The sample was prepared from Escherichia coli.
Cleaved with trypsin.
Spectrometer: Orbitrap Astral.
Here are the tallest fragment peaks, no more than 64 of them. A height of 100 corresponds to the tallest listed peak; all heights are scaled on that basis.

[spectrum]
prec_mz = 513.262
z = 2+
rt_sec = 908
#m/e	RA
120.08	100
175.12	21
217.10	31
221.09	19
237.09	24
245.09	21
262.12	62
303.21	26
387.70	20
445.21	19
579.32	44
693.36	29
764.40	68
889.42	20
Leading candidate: FNANFEKR (99%)
Theoretical neutral mass: 1024.5090 Da; Matched intensity: 74%; Bonds covered: 5 of 7; Protein: Periplasmic chaperone Spy (spy, Q8XDZ4); Protein's organism: Escherichia coli; Precursor neutral mass: 1024.509 Da; Cleavage: one end was not made by the enzyme; Order taken from the database: F1-N2, F5-E6
Matched peaks:
* 175.12 = y1+
* 303.21 = y2+
* 579.32 = y4+
* 693.36 = y5+
* 764.40 = y6+
* 262.12 = b2+
* 245.09 = b2-NH3+
* 120.08 = imm(F)